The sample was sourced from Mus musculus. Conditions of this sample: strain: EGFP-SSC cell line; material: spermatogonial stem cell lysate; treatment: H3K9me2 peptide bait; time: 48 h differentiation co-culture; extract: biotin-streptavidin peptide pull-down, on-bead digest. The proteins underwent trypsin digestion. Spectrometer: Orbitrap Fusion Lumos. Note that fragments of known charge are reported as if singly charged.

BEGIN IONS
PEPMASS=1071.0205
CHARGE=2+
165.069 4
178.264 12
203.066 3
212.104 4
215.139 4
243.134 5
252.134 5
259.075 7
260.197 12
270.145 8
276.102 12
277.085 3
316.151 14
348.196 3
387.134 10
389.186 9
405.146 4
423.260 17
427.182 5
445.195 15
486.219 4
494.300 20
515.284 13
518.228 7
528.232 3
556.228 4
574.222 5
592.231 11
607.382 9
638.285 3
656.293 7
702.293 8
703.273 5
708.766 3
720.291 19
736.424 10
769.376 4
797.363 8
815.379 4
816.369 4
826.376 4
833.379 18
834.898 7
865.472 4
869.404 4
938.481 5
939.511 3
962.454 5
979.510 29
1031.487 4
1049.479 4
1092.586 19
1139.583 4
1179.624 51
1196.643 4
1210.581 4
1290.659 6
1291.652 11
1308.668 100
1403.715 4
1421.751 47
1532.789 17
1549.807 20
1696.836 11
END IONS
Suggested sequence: SDLEM[Oxidation]QIESLNEELAYLK [0.99]
Mods: oxidation on M5 | Elemental formula: C92H149N21O35S | Mass error: +0.9 ppm | Matched intensity: 80% | Bond coverage: 15 of 17 | Stretches of unproven order: S1-D2, L17-K18
Peaks accounted for: 203.066 b2+; 215.139 LE-CO internal; 243.134 LE internal; 259.075 EM[Oxidation]-H2O internal; 260.197 y2+; 276.102 M[Oxidation]Q internal; 277.085 EM[Oxidation] internal; 316.151 b3+; 387.134 EM[Oxidation]Q-H2O internal; 389.186 M[Oxidation]QI internal; 405.146 EM[Oxidation]Q internal; 423.260 y3+; 427.182 b4-H2O+; 445.195 b4+; 486.219 LNEE internal; 494.300 y4+; 518.228 LEM[Oxidation]Q internal; 528.232 b5-CH4SO+; 574.222 b5-H2O+; 592.231 b5+; 607.382 y5+; 656.293 b6-CH4SO+; 720.291 b6+; 736.424 y6+; 769.376 b7-CH4SO+; 833.379 b7+; 865.472 y7+; 979.510 y8+; 1092.586 y9+; 1179.624 y10+; 1290.659 y11-H2O+; 1291.652 y11-NH3+; 1308.668 y11+; 1421.751 y12+; 1532.789 y13-NH3+; 1549.807 y13+; 1696.836 y14+